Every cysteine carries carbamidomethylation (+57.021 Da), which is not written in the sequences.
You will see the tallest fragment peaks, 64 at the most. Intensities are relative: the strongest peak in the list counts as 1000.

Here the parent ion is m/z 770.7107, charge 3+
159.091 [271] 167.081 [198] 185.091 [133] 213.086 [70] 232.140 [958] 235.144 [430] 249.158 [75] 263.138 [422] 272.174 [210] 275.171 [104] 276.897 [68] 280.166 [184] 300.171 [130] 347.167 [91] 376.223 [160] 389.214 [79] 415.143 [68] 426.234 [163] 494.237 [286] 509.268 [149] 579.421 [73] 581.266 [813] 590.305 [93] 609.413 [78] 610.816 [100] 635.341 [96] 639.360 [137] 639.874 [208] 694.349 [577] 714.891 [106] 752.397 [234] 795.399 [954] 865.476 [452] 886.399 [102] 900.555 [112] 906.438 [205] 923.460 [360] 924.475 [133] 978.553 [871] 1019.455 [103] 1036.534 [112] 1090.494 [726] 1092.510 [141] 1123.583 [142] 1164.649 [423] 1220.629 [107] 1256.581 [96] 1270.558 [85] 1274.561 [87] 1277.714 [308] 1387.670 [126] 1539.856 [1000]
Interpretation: KQWFGQEDAPSLQTLSFN[Deamidated]GR
P(correct): 0.99
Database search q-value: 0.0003; Protein: Type IX secretion system membrane protein PorP/SprF (Fjoh_1677, A5FJB8); Protein positions: 57-76; Organism: Flavobacterium johnsoniae; Residues the ladder does not order: K1-F4, G5-D8, G19-R20
Peak labels: [(232.140, "y2"), (795.399, "y7"), (581.266, "y5"), (1090.494, "b9"), (694.349, "y6"), (923.460, "y8"), (494.237, "y4"), (159.091, "Imm-W"), (906.438, "y8-NH3"), (167.081, "int PS-H2O"), (426.234, "int PSLQ"), (1123.583, "y10"), (185.091, "int PS"), (1387.670, "b12"), (1036.534, "y9"), (1220.629, "y11"), (1019.455, "b8"), (610.816, "y11^2"), (1256.581, "b11-H2O"), (590.305, "b4"), (347.167, "y3"), (1274.561, "b11")]

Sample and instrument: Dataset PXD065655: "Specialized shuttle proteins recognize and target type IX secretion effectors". The sample was prepared from Flavobacterium johnsoniae. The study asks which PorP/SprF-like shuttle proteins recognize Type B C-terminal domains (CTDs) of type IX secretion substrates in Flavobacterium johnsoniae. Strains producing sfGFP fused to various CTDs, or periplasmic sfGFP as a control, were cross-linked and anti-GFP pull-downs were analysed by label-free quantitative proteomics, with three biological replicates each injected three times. Conditions of this sample: strain: CJ1827 (streptomycin-resistant derivative of ATCC 17061); material: cell lysate; medium: Casitone Yeast Extract (CYE); extract: anti-GFP co-immunoprecipitation after DSSO cross-linking. The proteins had been digested by trypsin. Measurements were performed with Q Exactive Plus as the instrument. Peaks come from MaxQuant's processed lists, in which most multiply charged fragments are given as 1+.